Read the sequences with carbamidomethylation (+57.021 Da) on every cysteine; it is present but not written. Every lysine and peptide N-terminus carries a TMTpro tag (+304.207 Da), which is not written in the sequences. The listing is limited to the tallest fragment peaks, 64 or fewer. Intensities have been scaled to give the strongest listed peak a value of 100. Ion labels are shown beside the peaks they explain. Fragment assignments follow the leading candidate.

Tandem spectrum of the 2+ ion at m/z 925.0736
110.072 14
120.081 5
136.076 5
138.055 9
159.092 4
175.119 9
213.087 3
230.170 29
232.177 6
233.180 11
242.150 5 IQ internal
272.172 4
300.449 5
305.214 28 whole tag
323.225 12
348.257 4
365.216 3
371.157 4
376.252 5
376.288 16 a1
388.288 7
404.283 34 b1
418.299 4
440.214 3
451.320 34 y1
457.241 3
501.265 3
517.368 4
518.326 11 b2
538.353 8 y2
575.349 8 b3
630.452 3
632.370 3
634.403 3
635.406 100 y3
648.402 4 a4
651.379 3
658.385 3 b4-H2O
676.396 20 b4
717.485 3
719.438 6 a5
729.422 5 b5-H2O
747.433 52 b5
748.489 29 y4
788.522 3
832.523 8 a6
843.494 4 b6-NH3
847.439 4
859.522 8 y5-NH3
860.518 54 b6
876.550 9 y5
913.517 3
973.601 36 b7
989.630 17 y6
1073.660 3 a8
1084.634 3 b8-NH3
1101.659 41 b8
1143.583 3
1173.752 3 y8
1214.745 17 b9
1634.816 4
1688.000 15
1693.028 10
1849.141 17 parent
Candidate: VNGTAIIQLPSK
Probability: 0.99
Runners-up: n/a
Mods: only the fixed ones | Elemental formula: C71[13C]14H147N17[15N]4O23 | Monoisotopic mass: 1848.1330 Da | Intensity explained: 73% | Cleavages seen: 11 of 11 | Precursor neutral mass: 1848.133 Da

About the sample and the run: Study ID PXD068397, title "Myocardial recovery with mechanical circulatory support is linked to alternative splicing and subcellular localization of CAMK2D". This one is from Homo sapiens. The study seeks molecular signatures of myocardial recovery (reverse remodeling) after left ventricular assist device support in heart failure. Paired pre- and post-LVAD myocardial samples from responders and non-responders, plus non-failing control hearts, were profiled by RNA-seq and TMT proteomics and phosphoproteomics, with follow-up in rodent cardiomyocytes and engineered heart tissues. Peptides were produced with trypsin as the protease. Measured on Q Exactive HF-X. Multiply charged fragments may be listed at their singly charged m/z, since the data were charge-deconvoluted.